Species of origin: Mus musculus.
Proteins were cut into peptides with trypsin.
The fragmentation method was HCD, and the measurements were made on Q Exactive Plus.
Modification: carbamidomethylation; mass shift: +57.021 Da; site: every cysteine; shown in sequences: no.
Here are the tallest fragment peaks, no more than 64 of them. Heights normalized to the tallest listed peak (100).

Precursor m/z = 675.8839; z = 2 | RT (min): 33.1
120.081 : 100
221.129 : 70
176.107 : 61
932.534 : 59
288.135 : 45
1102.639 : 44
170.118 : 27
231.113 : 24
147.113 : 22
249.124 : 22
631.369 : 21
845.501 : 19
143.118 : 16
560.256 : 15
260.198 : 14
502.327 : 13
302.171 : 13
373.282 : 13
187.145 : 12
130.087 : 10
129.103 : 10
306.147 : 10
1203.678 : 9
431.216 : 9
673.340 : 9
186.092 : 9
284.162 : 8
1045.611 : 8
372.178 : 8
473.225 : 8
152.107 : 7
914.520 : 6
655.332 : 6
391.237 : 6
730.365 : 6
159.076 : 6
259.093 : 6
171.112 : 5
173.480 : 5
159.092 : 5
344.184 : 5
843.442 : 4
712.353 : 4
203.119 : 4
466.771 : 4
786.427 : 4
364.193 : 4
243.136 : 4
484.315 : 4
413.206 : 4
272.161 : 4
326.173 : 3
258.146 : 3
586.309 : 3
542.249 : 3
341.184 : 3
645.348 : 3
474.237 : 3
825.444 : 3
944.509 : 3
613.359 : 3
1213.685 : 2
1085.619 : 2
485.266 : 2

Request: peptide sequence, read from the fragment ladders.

The neutral mass of the precursor (m/z 675.8839, 2+) is 1349.753 Da.

y ions, from the C-terminus, starting at water plus a proton (19.018):
y1 147.113: +128.095 = K
y2 260.198: +113.085 = L/I
y3 373.282: +113.084 = L/I
y4 502.327: +129.045 = E
y5 631.369: +129.042 = E
y? 845.501: +214.132 = a gap that fits L/I + T (order open)
y? 932.534: +87.033 = S
y? 1045.611: +113.077 = L/I
y? 1102.639: +57.028 = G
y? 1203.678: +101.039 = T
Last y ion to whole peptide (MH+): 147.08 = F

From the N-terminus, the b series, with one proton (1.007) as its origin:
b2 249.124: +248.117 = a gap that fits F + T (order open)
b3 306.147: +57.023 = G

Partial sequence: FTGLS[214.132]EELLK. Read L as L or I.

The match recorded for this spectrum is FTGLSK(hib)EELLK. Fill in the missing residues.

K(hib) weighs 214.132, for the gap of 214.132.
Total: 1349.744 Da calculated, 1349.753 Da from the precursor.

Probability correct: 0.90
Peaks accounted for: {"imm F": 120.081, "y1-H2O": 129.103, "y1-NH3": 130.087, "GL-CO internal": 143.118, "y1": 147.113, "TG internal": 159.076, "GL internal": 171.112, "a2": 221.129, "b2-H2O": 231.113, "EL internal": 243.136, "b2": 249.124, "GLS internal": 258.146, "EE internal": 259.093, "y2": 260.198, "TGL internal": 272.161, "SK(hib)-H2O internal": 284.162, "b3-H2O": 288.135, "SK(hib) internal": 302.171, "b3": 306.147, "K(hib)E-H2O internal": 326.173, "K(hib)E internal": 344.184, "EEL internal": 372.178, "y3": 373.282, "SK(hib)E-H2O internal": 413.206, "SK(hib)E internal": 431.216, "y7++": 466.771, "K(hib)EE internal": 473.225, "y4-H2O": 484.315, "EELL internal": 485.266, "y4": 502.327, "SK(hib)EE internal": 560.256, "K(hib)EEL internal": 586.309, "y5-H2O": 613.359, "y5": 631.369, "y6": 845.501, "y7-H2O": 914.520, "y7": 932.534, "y8": 1045.611, "y9-NH3": 1085.619, "y9": 1102.639, "y10": 1203.678}